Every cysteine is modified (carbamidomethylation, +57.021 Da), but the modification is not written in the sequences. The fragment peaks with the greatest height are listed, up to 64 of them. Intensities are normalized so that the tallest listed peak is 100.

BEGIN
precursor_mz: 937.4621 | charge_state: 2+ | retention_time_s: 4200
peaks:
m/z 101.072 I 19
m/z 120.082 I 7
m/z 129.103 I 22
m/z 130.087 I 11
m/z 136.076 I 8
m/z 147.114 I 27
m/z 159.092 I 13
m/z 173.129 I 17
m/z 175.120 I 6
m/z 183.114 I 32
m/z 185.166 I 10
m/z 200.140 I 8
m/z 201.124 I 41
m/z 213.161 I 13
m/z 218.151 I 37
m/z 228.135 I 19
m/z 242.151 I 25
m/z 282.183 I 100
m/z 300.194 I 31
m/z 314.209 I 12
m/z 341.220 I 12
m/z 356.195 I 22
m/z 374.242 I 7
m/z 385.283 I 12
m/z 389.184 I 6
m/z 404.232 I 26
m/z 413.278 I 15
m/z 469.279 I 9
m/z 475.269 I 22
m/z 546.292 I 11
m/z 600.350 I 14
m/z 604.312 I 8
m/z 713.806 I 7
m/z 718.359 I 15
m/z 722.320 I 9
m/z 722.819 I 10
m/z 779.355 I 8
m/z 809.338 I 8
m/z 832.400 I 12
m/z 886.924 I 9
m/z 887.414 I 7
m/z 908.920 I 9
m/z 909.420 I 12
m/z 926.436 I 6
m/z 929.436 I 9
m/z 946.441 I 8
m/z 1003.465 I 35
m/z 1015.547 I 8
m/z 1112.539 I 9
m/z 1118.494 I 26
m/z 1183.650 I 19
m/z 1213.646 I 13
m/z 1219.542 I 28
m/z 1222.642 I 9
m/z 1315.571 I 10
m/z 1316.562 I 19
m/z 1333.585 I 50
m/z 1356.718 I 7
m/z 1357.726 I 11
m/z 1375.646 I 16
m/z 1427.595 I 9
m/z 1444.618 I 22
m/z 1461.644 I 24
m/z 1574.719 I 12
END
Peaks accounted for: 101.072 = Q immonium; 129.103 = y1-H2O; 130.087 = y1-NH3; 147.114 = y1; 159.092 = W immonium; 173.129 = a2; 183.114 = b2-H2O; 185.166 = internal VL-CO; 200.140 = y2-H2O; 201.124 = b2; 213.161 = internal VL; 218.151 = y2; 242.151 = internal LQ; 282.183 = b3-H2O; 300.194 = b3; 314.209 = internal TVL; 341.220 = internal VLQ; 356.195 = internal LQN; 385.283 = a4; 404.232 = y3; 413.278 = b4; 475.269 = y4; 604.312 = y5; 718.359 = y6; 722.320 = y13-H2O^2+; 722.819 = y13-NH3^2+; 779.355 = y14-NH3^2+; 832.400 = y7; 946.441 = y8; 1003.465 = y9; 1118.494 = y10; 1219.542 = y11; 1315.571 = y12-H2O; 1316.562 = y12-NH3; 1333.585 = y12; 1444.618 = y13-NH3; 1461.644 = y13; 1574.719 = y14
Interpretation: VTVLQNTDGNNNEAWAK (prob. 99%)
Chemical formula: C79H124N24O29; Precursor mass error: +7.0 ppm; Bonds covered: 15 of 16; From protein: Lactotransferrin (LTF, P02788); Location: 567-583; Protein's organism: Homo sapiens; Observed mass: 1872.910 Da; Order not fixed by the main ion series: V1-T2

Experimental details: This sample is of Homo sapiens origin. Recorded for this sample: material: saliva; clinical group: healthy; fraction: 2. Peptide fragmentation: HCD.